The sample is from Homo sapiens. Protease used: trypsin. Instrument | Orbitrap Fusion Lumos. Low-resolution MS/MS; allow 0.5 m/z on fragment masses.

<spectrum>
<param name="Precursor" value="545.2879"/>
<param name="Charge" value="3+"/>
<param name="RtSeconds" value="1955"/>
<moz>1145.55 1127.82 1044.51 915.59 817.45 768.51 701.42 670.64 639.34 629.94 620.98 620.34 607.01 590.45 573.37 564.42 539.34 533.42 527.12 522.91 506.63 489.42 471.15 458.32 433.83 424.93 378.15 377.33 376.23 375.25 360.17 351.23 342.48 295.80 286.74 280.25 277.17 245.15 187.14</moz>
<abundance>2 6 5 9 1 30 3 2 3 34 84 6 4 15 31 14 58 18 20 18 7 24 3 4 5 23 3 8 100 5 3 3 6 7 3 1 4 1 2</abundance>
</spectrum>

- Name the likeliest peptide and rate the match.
  [TMT6plex]-S[Phospho]ELEFETLK[TMT6plex], probability 0.98

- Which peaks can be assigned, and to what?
  376.23 y1; 620.98 b8-H2O(2+); 539.34 precursor-H2O(3+); 629.94 b8(2+); 573.37 b7(2+); 768.51 b4; 489.42 y2; 424.93 y5-H2O(2+); 522.91 b6(2+); 590.45 y3; 564.42 b7-H2O(2+); 915.59 b5; 377.33 y1 iso1; 295.80 y3(2+); 1044.51 b6; 433.83 y5(2+); 458.32 b5(2+); 351.23 y4-H2O(2+); 701.42 y4-H2O; 639.34 b3; 360.17 y4(2+); 1145.55 b7; 817.45 b5-H3PO4